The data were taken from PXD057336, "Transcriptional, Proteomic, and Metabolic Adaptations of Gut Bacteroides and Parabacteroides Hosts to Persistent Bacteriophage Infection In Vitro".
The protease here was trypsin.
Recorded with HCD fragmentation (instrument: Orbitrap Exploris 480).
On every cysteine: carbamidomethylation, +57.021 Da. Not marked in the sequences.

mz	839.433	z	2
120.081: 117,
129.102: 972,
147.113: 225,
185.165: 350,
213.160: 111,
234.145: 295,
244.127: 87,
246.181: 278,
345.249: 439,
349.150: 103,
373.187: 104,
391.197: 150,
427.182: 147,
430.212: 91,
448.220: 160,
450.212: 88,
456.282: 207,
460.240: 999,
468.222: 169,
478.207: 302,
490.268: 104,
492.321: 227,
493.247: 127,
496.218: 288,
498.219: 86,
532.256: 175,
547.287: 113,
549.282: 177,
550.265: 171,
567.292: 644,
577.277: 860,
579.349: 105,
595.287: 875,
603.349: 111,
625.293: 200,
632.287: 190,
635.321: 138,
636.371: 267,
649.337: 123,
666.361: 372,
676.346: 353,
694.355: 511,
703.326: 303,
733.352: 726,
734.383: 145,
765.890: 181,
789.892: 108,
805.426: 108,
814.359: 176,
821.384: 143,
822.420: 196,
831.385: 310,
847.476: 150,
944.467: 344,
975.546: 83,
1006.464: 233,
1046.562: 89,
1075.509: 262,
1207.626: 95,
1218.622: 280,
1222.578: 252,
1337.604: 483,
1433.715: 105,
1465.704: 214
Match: VIKDFMIQAGDPESK
Probability: 99%
Next best: nothing close
Elemental formula: C74H120N18O24S
Explained intensity: 47%
Backbone bonds with an ion: 12 of 14
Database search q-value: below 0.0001
Fragment ions: [(120.08, "imm. F"), (129.10, "y1-H2O"), (147.11, "y1"), (185.17, "a2"), (213.16, "b2"), (234.15, "y2"), (244.13, "KD internal"), (373.19, "MIQ internal"), (391.20, "KDF internal"), (456.28, "b4"), (460.24, "y4"), (603.35, "b5"), (632.29, "y6"), (649.34, "b12-H2O++"), (703.33, "y7"), (733.35, "y13++"), (734.38, "b6"), (789.89, "y14++"), (814.36, "y8-NH3"), (831.39, "y8"), (847.48, "b7"), (944.47, "y9"), (1046.56, "b9"), (1075.51, "y10"), (1218.62, "b11"), (1222.58, "y11"), (1337.60, "y12"), (1465.70, "y13")]